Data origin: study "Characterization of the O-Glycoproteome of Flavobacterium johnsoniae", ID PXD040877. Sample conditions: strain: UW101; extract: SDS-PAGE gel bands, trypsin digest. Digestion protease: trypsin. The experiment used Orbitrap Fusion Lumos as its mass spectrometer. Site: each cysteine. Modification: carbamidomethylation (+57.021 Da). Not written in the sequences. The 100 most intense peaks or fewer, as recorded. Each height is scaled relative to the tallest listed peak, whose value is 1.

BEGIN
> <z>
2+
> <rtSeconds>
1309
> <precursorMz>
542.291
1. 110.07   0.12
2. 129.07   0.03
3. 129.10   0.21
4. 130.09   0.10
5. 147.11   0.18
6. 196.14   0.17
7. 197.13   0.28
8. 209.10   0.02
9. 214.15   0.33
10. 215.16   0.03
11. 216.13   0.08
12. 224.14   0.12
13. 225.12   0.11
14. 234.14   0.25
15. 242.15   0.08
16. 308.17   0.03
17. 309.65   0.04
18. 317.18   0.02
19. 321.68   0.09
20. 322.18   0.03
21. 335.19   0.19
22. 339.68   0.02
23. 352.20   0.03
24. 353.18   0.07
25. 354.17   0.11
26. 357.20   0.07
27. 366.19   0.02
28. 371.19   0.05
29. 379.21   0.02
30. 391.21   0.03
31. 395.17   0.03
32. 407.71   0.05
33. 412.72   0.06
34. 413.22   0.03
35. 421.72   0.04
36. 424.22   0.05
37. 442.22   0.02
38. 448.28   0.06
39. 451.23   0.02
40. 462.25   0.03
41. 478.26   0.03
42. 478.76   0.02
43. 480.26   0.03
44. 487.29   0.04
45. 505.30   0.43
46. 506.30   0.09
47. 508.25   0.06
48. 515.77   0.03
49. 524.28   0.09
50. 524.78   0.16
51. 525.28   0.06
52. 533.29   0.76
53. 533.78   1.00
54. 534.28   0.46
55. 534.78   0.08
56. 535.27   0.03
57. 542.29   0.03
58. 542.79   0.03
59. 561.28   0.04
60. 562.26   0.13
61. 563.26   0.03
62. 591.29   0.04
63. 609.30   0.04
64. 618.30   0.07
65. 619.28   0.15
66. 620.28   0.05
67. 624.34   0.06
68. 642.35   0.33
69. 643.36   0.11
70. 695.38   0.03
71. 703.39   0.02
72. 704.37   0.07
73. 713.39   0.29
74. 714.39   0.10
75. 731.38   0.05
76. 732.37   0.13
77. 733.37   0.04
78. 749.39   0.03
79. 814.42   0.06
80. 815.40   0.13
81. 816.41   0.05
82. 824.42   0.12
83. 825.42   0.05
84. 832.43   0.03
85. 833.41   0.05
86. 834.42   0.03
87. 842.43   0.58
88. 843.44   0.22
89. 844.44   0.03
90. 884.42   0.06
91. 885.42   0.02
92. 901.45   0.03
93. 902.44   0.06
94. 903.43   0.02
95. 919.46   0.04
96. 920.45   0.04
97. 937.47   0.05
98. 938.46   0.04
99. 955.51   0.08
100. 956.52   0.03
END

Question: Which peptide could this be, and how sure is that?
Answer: QLEAHGLTSK (firm, 99%)

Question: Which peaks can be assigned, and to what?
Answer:
mz,ion
147.11,y1
234.14,y2
335.19,y3
448.28,y4
505.30,y5
642.35,y6
321.68,y6^2
713.39,y7
357.20,y7^2
842.43,y8
421.72,y8^2
955.51,y9
478.26,y9^2
242.15,b2
371.19,b3
442.22,b4
749.39,b7
937.47,b9
129.10,y1-H2O
130.09,y1-NH3
216.13,y2-H2O
317.18,y3-H2O
487.29,y5-H2O
624.34,y6-H2O
695.38,y7-H2O
824.42,y8-H2O
412.72,y8-H2O^2
224.14,b2-H2O
225.12,b2-NH3
353.18,b3-H2O
354.17,b3-NH3
424.22,b4-H2O
561.28,b5-H2O
562.26,b5-NH3
618.30,b6-H2O
619.28,b6-NH3
309.65,b6-H2O^2
731.38,b7-H2O
732.37,b7-NH3
366.19,b7-H2O^2
832.43,b8-H2O
833.41,b8-NH3
919.46,b9-H2O
920.45,b9-NH3
214.15,a2
533.29,parent-H2O^2
533.78,parent-NH3^2
542.29,parent^2
209.10,int. AH
308.17,int. HGL
379.21,int. AHGL
395.17,int. EAHG
451.23,int. LEAH
110.07,imm H
215.16,a2+i
322.18,y6^2+i
413.22,y8-H2O^2+i
478.76,y9^2+i
506.30,y5+i
534.28,parent-NH3^2+i
534.78,parent-NH3^2+2i
542.79,parent^2+i
563.26,b5-NH3+i
620.28,b6-NH3+i
643.36,y6+i
714.39,y7+i
733.37,b7-NH3+i
825.42,y8-H2O+i
834.42,b8-NH3+i
843.44,y8+i
844.44,y8+2i
956.52,y9+i

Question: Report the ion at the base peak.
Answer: m/z 533.78 is labelled parent-NH3^2, which refers to the whole peptide after loss of ammonia.